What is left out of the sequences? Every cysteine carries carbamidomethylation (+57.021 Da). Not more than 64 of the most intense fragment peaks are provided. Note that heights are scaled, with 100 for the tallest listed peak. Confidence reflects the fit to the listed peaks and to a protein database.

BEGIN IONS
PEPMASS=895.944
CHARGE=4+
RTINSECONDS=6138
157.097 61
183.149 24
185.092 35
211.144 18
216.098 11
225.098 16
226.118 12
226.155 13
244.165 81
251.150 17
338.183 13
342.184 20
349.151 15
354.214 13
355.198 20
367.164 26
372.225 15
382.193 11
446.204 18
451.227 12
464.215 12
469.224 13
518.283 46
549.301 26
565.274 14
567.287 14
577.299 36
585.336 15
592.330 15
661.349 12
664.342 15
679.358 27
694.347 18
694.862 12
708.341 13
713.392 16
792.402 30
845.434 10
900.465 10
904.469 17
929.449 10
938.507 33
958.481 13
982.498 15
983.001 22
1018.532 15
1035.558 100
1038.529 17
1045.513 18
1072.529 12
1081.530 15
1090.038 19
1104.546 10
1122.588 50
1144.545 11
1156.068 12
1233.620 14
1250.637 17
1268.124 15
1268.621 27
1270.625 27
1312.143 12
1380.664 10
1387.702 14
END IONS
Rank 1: no reliable match

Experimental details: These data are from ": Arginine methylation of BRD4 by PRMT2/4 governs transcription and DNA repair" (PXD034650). The sample under study is from Homo sapiens. The sample: strain: HEK293T; material: Myc-BRD4 immunoprecipitate gel band; genotype: overexpression of Myc-BRD4. Digestion of the proteins employed trypsin. Instrument = Orbitrap Fusion Lumos; fragmentation = HCD.